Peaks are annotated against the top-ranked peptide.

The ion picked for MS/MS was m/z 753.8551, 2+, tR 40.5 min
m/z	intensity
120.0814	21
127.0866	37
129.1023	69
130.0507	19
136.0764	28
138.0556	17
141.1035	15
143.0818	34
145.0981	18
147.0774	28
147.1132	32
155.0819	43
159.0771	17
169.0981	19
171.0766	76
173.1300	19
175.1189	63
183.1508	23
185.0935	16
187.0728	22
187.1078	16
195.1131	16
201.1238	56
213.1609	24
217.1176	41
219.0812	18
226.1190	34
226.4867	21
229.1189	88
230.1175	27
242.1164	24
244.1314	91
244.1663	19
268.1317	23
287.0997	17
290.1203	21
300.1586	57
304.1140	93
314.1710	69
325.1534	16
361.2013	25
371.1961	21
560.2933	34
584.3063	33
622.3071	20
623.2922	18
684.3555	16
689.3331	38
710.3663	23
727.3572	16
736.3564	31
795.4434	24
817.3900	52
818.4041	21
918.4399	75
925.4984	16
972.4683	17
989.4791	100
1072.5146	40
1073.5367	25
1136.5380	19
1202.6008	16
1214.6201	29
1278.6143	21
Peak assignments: [(989.48, "y8"), (229.12, "b2"), (918.44, "y7"), (175.12, "y1"), (300.16, "b3"), (201.12, "a2"), (817.39, "y6"), (1072.51, "y9-64"), (689.33, "y5"), (560.29, "y4"), (361.20, "y2"), (1278.61, "y11"), (371.20, "b4"), (1136.54, "y9"), (972.47, "y8-17")]
Best hit: VEAAM[Oxidation]ATQEAQWR, very high
Modified residues: oxidation on M5 | Formula: C63H99N19O22S | Precursor error: +1.6 ppm | Cleavages seen: 10 of 12 | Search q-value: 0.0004 | Order not fixed by the main ion series: V1-E2, A10-Q11

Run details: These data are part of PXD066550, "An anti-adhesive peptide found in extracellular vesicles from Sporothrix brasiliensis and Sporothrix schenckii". The sample originates from Sporothrix sp. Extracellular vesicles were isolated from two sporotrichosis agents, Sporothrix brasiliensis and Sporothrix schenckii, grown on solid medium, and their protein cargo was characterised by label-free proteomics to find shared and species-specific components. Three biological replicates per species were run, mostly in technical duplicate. The proteins were cleaved with trypsin. Setup: Orbitrap Exploris 480, HCD.